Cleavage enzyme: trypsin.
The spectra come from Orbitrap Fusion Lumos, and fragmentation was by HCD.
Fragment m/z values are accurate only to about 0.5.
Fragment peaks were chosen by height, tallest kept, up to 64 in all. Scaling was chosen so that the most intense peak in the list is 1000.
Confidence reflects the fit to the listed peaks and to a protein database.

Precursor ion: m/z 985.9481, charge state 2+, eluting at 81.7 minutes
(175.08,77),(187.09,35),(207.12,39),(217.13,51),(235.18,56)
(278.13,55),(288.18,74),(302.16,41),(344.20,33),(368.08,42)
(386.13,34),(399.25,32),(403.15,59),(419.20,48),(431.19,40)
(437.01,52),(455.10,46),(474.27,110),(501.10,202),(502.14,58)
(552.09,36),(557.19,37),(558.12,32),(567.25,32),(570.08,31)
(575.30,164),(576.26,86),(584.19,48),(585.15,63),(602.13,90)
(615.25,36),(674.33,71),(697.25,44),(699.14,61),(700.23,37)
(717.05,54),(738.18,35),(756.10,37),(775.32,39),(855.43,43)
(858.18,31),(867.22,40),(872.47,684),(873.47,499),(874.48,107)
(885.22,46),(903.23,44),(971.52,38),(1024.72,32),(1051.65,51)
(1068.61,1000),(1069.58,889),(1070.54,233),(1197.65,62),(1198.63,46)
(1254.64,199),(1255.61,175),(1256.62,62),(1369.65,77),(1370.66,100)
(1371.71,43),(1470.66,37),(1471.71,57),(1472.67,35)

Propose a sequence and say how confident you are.
FSC[+47.9847]DTDGEPVPTVTWLR
Confidence in the match: very likely, 90%
Competing matches: none in contention

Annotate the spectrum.
ion	m/z
y1	175.08
y2	288.18
y3	474.27
y4	575.30
y5	674.33
y6	775.32
y7	872.47
y8	971.52
y9	1068.61
y10	1197.65
y11	1254.64
y12	1369.65
y13	1470.66
b2	235.18
b3	386.13
b4	501.10
b5	602.13
b6	717.05
b8	903.23
y7-NH3	855.43
y9-NH3	1051.65
b2-H2O	217.13
b3-H2O	368.08
b5-H2O	584.19
b5-NH3	585.15
b6-H2O	699.14
b7-H2O	756.10
b8-H2O	885.22
a2	207.12
b4 13C	502.14
y10 13C	1198.63
y11 13C	1255.61

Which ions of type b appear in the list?
b2, b3, b4, b5, b6 and b8.